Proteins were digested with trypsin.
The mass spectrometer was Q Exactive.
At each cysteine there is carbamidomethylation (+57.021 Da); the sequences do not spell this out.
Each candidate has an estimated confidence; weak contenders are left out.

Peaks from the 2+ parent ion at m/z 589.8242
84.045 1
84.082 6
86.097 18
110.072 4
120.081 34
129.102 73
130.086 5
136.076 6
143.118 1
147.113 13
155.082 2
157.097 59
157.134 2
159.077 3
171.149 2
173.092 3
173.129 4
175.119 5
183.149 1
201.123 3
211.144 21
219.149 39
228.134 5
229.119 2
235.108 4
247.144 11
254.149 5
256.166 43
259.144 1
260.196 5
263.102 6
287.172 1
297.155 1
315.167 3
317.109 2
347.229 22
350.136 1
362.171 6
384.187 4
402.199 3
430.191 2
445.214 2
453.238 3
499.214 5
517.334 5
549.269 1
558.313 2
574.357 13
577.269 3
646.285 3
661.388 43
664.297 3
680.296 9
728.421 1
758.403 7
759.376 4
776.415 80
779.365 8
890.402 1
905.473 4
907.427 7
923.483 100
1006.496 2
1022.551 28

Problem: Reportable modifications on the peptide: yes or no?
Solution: None.

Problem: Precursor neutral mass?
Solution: Evaluating 2 × (m/z − 1.00728) gives 1177.634 Da.

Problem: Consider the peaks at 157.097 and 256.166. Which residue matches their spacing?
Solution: It works out to 99.069, which fits valine (V) (residue mass 99.068).

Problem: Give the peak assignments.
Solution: K-NH3 immonium at 84.082, L/I immonium at 86.097, F immonium at 120.081, a2 at 129.102, y1-NH3 at 130.086, y1 at 147.113, b2 at 157.097, int(IS-CO) at 173.129, int(IS) at 201.123, int(VF-CO) at 219.149, int(GGI) at 228.134, int(FD-CO) at 235.108, int(VF) at 247.144, b3 at 256.166, y2 at 260.196, int(FD) at 263.102, int(SGGI) at 315.167, int(DSGG) at 317.109, y3 at 347.229, int(FDS) at 350.136, int(VFD) at 362.171, y9-H2O²⁺ at 453.238, y5 at 517.334, y6 at 574.357, y7 at 661.388, y8-H2O at 758.403, y8 at 776.415, y9-H2O at 905.473, y9 at 923.483, y10 at 1022.551

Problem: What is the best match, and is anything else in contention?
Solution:
1) GVVFDSGGISIK (99%)

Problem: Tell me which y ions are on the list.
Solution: y1, y2, y3, y5, y6, y7, y8, y9 and y10.

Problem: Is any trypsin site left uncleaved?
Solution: Zero missed sites.

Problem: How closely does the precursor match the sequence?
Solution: The expected m/z is 589.8244, making the error -0.4 ppm.